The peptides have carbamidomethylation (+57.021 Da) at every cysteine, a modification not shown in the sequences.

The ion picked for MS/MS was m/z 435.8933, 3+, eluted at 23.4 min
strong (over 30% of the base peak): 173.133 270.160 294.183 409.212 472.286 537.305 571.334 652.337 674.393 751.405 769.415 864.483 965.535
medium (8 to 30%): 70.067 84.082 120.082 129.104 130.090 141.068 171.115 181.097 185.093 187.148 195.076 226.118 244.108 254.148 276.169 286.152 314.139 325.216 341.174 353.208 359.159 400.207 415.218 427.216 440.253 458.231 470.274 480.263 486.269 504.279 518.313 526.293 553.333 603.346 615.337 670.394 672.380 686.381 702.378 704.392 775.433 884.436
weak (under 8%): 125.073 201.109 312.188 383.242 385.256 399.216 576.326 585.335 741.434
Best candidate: GADPTLVDKDFK
Match confidence: confident, 99%
Other candidates: -
Elemental formula: C58H92N14O20
Calculated monoisotopic mass: 1304.6612 Da
Precursor error: -2.4 ppm
Explained intensity: 38%
Protein: Ankyrin repeat domain-containing protein 55 (ANKRD55, Q3KP44)
Protein positions: 185-196
Protein's organism: Homo sapiens
Neutral mass: 1304.658 Da
Ions assigned:
- 70.067: Imm-P
- 84.082: Imm-K-NH3
- 120.082: Imm-F
- 129.104: y1-H2O
- 276.169: y2-H2O
- 294.183: y2
- 359.159: int DKD
- 409.212: y3
- 526.293: int PTLVD
- 537.305: y4
- 652.337: y5
- 751.405: y6
- 864.483: y7
- 965.535: y8

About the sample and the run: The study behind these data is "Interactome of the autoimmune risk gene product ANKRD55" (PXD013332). Species sampled: Homo sapiens. Sample details: strain: HEK293; material: cells; genotype: overexpression of FLAG-ANKRD55 isoform 001; extract: total protein extract, FLAG immunoprecipitate; method: nanoLC-MS/MS, LTQ Orbitrap XL, DDA CID. Proteins were cut into peptides with trypsin. For these spectra the fragmentation method was CID.